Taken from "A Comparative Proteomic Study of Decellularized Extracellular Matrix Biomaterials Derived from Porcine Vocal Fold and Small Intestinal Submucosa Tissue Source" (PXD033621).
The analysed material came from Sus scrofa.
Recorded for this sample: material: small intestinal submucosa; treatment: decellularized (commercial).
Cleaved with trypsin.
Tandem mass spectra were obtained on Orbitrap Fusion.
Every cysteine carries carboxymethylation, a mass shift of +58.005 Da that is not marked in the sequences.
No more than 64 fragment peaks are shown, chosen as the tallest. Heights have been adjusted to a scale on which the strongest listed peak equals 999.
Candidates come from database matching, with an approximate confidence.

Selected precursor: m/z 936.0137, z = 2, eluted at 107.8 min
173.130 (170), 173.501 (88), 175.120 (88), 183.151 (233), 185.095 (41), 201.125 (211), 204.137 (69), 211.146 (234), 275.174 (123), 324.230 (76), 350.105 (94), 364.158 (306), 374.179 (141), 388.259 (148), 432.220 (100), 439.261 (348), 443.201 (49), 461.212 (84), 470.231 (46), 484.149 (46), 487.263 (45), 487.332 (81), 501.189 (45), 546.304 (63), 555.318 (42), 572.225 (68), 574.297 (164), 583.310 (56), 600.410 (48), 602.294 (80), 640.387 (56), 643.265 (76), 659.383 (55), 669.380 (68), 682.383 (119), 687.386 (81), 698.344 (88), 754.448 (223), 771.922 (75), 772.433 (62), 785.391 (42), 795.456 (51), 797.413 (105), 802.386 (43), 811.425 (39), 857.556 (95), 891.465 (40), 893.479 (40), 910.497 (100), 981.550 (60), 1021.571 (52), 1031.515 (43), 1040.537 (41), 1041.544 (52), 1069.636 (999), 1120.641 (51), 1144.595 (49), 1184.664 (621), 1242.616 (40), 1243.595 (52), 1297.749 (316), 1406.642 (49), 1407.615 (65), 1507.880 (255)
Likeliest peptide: SLM(+31.99)PLLDPDSGLLVLAGK (fairly confident, 90%)
Matched intensity: 70%
Bond coverage: 12 of 17
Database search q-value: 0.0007
Order taken from the database: S1-L2, P8-D9, S10-L12, G17-K18
What each peak is:
m/z 204.137: y2
m/z 275.174: y3
m/z 388.259: y4
m/z 487.332: y5
m/z 600.410: y6
m/z 857.556: y9
m/z 1069.636: y11
m/z 1184.664: y12
m/z 1297.749: y13
m/z 1507.880: y15
m/z 754.448: y15 2+
m/z 201.125: b2
m/z 364.158: b3
m/z 461.212: b4
m/z 574.297: b5
m/z 687.386: b6
m/z 443.201: b4-H2O
m/z 173.130: a2
m/z 546.304: a5
m/z 659.383: a6
m/z 183.151: internal PL-CO
m/z 211.146: internal PL
m/z 324.230: internal PLL
m/z 374.179: internal LM(+31.99)P
m/z 439.261: internal PLLD
m/z 470.231: internal PDSGL
m/z 487.263: internal LM(+31.99)PL